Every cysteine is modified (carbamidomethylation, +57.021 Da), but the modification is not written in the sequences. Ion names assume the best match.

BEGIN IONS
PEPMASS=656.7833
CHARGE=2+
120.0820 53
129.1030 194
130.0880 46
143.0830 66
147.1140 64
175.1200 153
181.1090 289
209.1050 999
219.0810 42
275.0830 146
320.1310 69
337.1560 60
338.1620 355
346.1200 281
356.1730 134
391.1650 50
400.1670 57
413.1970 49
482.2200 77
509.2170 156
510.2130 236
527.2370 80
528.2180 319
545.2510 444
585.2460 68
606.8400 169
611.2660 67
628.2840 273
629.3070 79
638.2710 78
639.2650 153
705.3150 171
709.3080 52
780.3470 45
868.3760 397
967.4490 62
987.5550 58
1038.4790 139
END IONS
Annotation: 175.1200 y1, 275.0830 b2, 346.1200 b3, 705.3150 y6, 868.3760 y7, 967.4490 y8, 1038.4790 y9
Proposed peptide: CNAVYCQNGAR [0.99]
Calculated monoisotopic mass: 1311.5448 Da
Intensity explained: 22%
Cleavages seen: 5 of 10
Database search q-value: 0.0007
Residues whose order the peaks leave open: C1-N2, C6-A10

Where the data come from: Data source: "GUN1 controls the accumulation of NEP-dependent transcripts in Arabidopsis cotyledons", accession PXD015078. The material is from Arabidopsis thaliana. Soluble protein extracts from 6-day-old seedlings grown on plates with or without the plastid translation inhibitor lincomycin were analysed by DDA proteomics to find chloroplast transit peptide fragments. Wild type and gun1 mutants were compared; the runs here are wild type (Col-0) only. Recorded for this sample: strain: Col-0; genotype: wild type; material: seedlings (cotyledons); treatment: lincomycin; time: 6 days after sowing; extract: soluble protein fraction. enzyme=trypsin. Instrument of acquisition: Q Exactive.